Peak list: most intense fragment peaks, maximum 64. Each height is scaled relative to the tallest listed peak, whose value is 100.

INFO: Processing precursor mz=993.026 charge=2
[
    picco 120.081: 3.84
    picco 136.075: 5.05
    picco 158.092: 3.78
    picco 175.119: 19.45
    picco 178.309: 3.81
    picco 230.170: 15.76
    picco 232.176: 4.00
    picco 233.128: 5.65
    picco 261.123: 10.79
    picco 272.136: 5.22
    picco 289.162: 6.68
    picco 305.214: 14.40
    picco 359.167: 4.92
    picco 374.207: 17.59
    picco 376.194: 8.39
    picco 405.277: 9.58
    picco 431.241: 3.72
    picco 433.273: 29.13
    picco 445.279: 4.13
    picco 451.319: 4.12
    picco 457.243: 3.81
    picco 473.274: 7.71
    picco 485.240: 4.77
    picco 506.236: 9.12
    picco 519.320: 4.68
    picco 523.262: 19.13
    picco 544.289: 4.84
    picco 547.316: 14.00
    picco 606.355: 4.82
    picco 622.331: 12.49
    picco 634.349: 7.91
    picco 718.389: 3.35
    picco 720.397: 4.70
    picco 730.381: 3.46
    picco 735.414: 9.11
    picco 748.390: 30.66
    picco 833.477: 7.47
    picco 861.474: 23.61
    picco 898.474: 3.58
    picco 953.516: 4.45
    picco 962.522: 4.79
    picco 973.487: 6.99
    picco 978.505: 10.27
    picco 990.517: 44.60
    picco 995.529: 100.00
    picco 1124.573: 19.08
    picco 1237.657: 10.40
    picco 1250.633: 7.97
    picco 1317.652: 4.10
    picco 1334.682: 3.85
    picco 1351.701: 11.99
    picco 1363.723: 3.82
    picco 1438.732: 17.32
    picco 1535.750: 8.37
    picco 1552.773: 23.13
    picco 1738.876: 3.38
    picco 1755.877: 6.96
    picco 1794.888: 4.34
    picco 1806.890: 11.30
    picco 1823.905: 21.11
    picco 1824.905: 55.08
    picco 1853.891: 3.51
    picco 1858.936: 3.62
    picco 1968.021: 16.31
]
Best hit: (tmtpro)-QNSNIEPYLVFSNR
Posterior probability: 0.99
Not ruled out: none
Elemental formula: C82[13C]7H138N22[15N]2O27; Share of listed intensity explained: 76%; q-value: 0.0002; Protein: Low-density lipoprotein receptor-related protein 2 (Lrp2, A2ARV4); Protein positions: 3195-3208; Taxon: Mus musculus; Neutral mass: 1984.037 Da
Marked peaks: 995.529 -> y8; 990.517 -> b6; 748.390 -> b4; 433.273 -> b1; 861.474 -> b5; 1552.773 -> y13; 175.119 -> y1; 523.262 -> y4; 1124.573 -> y9; 374.207 -> int. PYL; 1438.732 -> y12; 305.214 -> cleaved tag; 547.316 -> b2; 622.331 -> y5; 1351.701 -> y11; 261.123 -> int. PY; 1237.657 -> y10; 978.505 -> y8-NH3; 405.277 -> a1; 506.236 -> y4-NH3; 735.414 -> y6; 376.194 -> y3; 1535.750 -> y13-NH3; 1250.633 -> b8; 634.349 -> b3; 473.274 -> int. PYLV; 833.477 -> a5; 973.487 -> b6-NH3; 289.162 -> y2; 233.128 -> int. PY-CO; 272.136 -> y2-NH3; 136.075 -> imm Y; 359.167 -> y3-NH3; 606.355 -> a3; 962.522 -> a6; 720.397 -> a4; 519.320 -> a2; 1334.682 -> y11-NH3; 120.081 -> imm F; 1363.723 -> b9; 158.092 -> y1-NH3; 898.474 -> y7; 730.381 -> b4-H2O; 718.389 -> y6-NH3

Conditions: Sampled organism(s): Mus musculus. Sample conditions: strain: C57BL/6J; genotype: wild type; mixed in run: ages 6, 15, 24 and 30 months. Digestion protease: trypsin. The mass spectrometer used for acquisition was Orbitrap Fusion Lumos.